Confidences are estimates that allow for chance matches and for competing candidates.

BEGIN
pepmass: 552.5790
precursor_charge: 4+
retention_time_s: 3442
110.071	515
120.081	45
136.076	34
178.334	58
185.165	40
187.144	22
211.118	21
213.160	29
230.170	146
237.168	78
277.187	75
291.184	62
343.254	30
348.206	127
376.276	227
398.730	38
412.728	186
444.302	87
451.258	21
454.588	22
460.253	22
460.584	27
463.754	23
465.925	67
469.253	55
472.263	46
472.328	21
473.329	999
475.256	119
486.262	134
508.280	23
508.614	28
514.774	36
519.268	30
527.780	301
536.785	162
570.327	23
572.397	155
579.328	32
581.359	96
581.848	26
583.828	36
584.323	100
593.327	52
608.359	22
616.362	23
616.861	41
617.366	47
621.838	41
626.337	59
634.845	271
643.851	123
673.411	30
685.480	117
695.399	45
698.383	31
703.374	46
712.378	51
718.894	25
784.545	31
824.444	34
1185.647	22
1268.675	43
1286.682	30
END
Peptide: (+229.16)-LTHNEFTITHVIVPK(+229.16) [confident]
Modified residues: a TMT 6/10/11-plex tag on the N-terminus and a TMT 6/10/11-plex tag on K15
Chemical formula: C97[13C]8H169N23[15N]2O26
Theoretical neutral mass: 2206.2880 Da
Error: -0.5 ppm
Explained intensity: 81%
Cleavages seen: 14 of 14
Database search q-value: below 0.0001
From protein: AMSH-like protease (STAMBPL1, Q96FJ0)
Species: Homo sapiens
Measured neutral mass: 2206.287 Da
Order not shown by the fragments: none
Assignments: 473.329: y2, 110.071: imm. H, 527.780: b7-H2O^2+, 634.845: b9-H2O^2+, 376.276: y1, 412.728: b5^2+, 536.785: b7^2+, 572.397: y3, 230.170: whole tag, 486.262: b6^2+, 348.206: b4^2+, 643.851: b9^2+, 475.256: b10^3+, 685.480: y4, 584.323: b8-H2O^2+, 581.359: b3, 444.302: b2, 237.168: y2^2+, 291.184: b3^2+, 593.327: b8^2+, 712.378: b10^2+, 703.374: b10-H2O^2+, 120.081: imm. F, 695.399: b4, 1268.675: b9-H2O, 185.165: internal-VI-CO, 824.444: b5, 784.545: y5, 343.254: b1, 213.160: internal-VI, 508.614: b11^3+ isotope, 508.280: b11^3+, 1185.647: b8

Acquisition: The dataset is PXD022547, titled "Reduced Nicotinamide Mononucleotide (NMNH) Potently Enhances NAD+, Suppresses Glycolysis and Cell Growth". Material from Homo sapiens was analysed. Sample details: material: cultured cells. Enzyme used for proteolysis: trypsin. Tandem mass spectra were obtained on Orbitrap Fusion Lumos by means of HCD fragmentation.